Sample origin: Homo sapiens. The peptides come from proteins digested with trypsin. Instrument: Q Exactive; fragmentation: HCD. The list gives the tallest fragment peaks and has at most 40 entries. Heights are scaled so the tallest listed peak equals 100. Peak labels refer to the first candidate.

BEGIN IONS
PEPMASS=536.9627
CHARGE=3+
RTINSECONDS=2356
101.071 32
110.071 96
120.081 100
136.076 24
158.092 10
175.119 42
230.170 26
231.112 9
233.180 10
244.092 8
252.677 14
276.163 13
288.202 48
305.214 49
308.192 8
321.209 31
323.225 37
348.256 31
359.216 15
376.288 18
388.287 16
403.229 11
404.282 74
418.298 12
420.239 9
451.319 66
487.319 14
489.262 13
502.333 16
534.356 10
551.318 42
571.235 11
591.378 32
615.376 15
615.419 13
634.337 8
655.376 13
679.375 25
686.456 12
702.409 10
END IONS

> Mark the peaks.
120.081 imm(F) | 404.282 b1 | 451.319 y1 | 305.214 intact tag | 551.318 b2 | 591.378 y3-CH4SO | 101.071 imm(Q) | 679.375 b3 | 376.288 a1 | 615.376 b3-CH4SO | 487.319 b2-CH4SO | 655.376 y3 | 534.356 y2-CH4SO

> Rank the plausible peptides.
{"[TMTpro]-VM[Oxidation]QFQGM[Oxidation]K[TMTpro]": "firm, 98%"}